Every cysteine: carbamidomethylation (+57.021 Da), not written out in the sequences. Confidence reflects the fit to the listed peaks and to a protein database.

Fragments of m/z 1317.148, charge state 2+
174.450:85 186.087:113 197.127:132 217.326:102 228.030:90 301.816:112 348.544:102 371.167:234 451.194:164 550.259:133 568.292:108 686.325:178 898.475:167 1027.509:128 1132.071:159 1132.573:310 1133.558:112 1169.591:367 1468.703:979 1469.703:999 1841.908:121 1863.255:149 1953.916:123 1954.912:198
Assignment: ANANPVINENKPSDAAEVLAYYNR [90%]
Molecular formula: C114H177N33O39; Calculated mass: 2632.2881 Da; Intensity explained: 82%; Bonds covered: 8 of 23; Protein: DUF2723 domain-containing protein (Fjoh_1626, A5FJG8); Species: Flavobacterium johnsoniae; Measured neutral mass: 2632.281 Da
Matched peaks: y5 at 686.33, y7 at 898.48, y8 at 1027.51, y10 at 1169.59, y13 at 1468.70, y17 at 1953.92, y20++ at 1132.07, b2 at 186.09, b4 at 371.17, b5-NH3 at 451.19, b6-NH3 at 550.26, internal-PV at 197.13, y20++ 13C at 1132.57, y13 13C at 1469.70, y17 13C at 1954.91

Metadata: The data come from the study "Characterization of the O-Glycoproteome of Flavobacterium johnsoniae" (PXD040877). The sample material stems from Flavobacterium johnsoniae UW101. Conditions of this sample: strain: UW101; extract: SDS-PAGE gel bands, trypsin digest. Enzymatic digestion was performed using trypsin. Spectra were acquired on Orbitrap Fusion Lumos.